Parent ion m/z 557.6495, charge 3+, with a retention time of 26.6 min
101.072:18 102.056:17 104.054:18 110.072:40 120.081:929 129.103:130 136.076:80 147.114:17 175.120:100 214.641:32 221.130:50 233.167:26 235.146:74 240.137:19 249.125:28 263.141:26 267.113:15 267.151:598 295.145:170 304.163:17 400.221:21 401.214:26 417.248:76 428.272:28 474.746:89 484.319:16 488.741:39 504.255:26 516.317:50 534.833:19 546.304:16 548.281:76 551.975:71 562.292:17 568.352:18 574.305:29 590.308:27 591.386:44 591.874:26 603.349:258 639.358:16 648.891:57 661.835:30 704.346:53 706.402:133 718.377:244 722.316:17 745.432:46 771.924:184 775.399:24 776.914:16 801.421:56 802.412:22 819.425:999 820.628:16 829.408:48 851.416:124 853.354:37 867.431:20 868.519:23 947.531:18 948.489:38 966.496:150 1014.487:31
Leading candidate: KMDDLTVVILDRPR
Est. probability: 90%
Mods: none
Formula: C72H127N21O22S
Explained intensity: 11%
Backbone bonds with an ion: 6 of 13
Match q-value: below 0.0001
Protein match: Fructose-1,6-bisphosphatase (DEACI_0376, A0A8S0W6D3)
Species: Acididesulfobacillus acetoxydans
Labelled peaks:
- 175.120: y1
- 428.272: y3
- 214.641: y3 2+
- 534.833: y9 2+
- 648.891: y11 2+
- 706.402: y12 2+
- 771.924: y13 2+
- 639.358: y5-NH3
- 551.975: parent-NH3 3+
- 104.054: imm(M)
Probable co-eluting peptide: FFTDSVLER/2 at m/z 557.28, with b2 295.145, y2 304.163, y3 417.248, y4 516.317, y5 603.349, y6 718.377, y7 819.425, y8 966.496

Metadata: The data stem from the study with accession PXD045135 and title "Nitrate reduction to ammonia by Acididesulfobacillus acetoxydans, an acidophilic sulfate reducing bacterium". The sample is from Acididesulfobacillus acetoxydans. Recorded for this sample: strain: DSM 29876; material: cells; medium: anoxic basal medium with glycerol and yeast extract; time: mid-exponential phase; treatment: nitrate as electron acceptor (20 mM nitrate). Digest: trypsin. Spectra from Orbitrap Exploris 480, fragmentation method HCD.